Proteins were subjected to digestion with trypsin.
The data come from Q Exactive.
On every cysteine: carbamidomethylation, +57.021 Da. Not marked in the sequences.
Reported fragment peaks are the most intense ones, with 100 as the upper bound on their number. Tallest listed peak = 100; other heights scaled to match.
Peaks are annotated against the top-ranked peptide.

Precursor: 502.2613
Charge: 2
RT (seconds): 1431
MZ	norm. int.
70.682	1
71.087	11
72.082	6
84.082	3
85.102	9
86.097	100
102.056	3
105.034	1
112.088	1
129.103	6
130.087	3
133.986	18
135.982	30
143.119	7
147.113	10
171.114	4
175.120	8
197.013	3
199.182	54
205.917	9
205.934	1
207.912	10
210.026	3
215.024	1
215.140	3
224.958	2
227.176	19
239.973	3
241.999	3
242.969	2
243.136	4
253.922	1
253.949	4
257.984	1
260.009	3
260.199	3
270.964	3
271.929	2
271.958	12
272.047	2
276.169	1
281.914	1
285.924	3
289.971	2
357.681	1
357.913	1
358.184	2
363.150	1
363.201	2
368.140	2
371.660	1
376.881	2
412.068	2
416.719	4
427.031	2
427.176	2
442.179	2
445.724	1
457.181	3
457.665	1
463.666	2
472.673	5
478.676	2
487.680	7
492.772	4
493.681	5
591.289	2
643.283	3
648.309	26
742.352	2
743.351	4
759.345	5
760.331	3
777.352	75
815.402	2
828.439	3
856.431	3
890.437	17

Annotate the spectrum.
ion	m/z
immonium L/I	86.097
immonium E	102.056
immonium R-NH3	112.088
y1	175.120
a2	199.182
int LE-CO	215.140
b2	227.176
int LE	243.136
y2	276.169
y3	363.201
y8++	445.724
y5	591.289
y6	648.309
y7-H2O	759.345
y7-NH3	760.331
y7	777.352
y8	890.437

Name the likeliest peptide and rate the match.
ILEGNNSTR
ID confidence: 0.99